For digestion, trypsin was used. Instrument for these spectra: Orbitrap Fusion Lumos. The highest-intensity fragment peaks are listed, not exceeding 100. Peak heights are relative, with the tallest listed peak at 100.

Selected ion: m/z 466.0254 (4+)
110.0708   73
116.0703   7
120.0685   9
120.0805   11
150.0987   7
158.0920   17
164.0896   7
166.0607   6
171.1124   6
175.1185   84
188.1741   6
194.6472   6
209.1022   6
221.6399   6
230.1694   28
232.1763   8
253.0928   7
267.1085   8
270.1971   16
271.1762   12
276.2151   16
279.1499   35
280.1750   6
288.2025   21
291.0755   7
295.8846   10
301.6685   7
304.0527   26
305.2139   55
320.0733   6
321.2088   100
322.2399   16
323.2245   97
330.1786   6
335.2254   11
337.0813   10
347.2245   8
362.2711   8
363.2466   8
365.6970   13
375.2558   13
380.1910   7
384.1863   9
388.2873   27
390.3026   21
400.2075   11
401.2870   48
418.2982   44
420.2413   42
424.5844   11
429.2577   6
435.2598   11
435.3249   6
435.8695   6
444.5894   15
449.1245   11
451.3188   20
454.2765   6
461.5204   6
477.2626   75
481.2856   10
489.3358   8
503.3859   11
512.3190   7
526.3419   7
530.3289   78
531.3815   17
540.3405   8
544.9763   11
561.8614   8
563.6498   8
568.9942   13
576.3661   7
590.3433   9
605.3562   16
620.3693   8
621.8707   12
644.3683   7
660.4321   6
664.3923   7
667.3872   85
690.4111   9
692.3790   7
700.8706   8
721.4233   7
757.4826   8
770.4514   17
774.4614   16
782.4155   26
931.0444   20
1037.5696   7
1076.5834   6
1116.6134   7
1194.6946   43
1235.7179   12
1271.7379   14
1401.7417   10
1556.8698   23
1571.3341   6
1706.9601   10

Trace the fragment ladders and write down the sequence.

The precursor m/z of 466.0254 at charge 4+ translates to a neutral mass of 1860.072 Da.

The y-ion series, read from the C-terminus, with a start of 19.018 (water plus a proton):
y1 175.1185: +156.1007 = R
y2 288.2025: +113.0840 = L/I
y3 401.2870: +113.0845 = L/I
y4 530.3289: +129.0419 = E
y5 667.3872: +137.0583 = H
y6 782.4155: +115.0283 = D
y8 1271.7379: +489.3224 = a gap (could be G + K(+304.21), in either order)
Step from the last y ion to MH+: 589.34 = a gap (could be E + R, or V + W, after taking off the terminal +304.21, in either order)

b ions in order from the N-terminus, measured from a proton (1.007):
b1 420.2413: +419.2340 = possibly D, after taking off the terminal +304.21
b2 477.2626: +57.0213 = G
b3 590.3433: +113.0807 = L/I
b 1194.6946: +604.3513 = residues left unassigned

So far the sequence reads [419.2340 Da]GL[489.3224 Da]DHELLR, with masses in place of the unread parts. Leu and Ile weigh the same, so both are written L.

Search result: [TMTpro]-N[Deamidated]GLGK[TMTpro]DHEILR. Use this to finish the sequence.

The gap of 419.2340 is [TMTpro]-N[Deamidated], calculated 419.234.
The gap of 489.3224 is GK[TMTpro], calculated 489.324.
The whole peptide comes to 1860.071 Da, against 1860.072 measured.

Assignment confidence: 99%
Labelled peaks: 110.07 -> imm. H, 158.09 -> y1-NH3, 175.12 -> y1, 271.18 -> y2-NH3, 288.20 -> y2, 305.21 -> cleaved tag, 380.19 -> internal HEI, 401.29 -> y3, 420.24 -> b1, 424.58 -> y8^3, 444.59 -> b7^3, 461.52 -> precursor-H2O^4, 477.26 -> b2, 481.29 -> y10^3, 512.32 -> y4-H2O, 530.33 -> y4, 540.34 -> b5^2, 590.34 -> b3, 605.36 -> internal GK[TMTpro]D, 660.43 -> internal GLGK[TMTpro], 667.39 -> y5, 721.42 -> y10^2, 782.42 -> y6, 931.04 -> precursor^2, 1194.69 -> b6, 1271.74 -> y8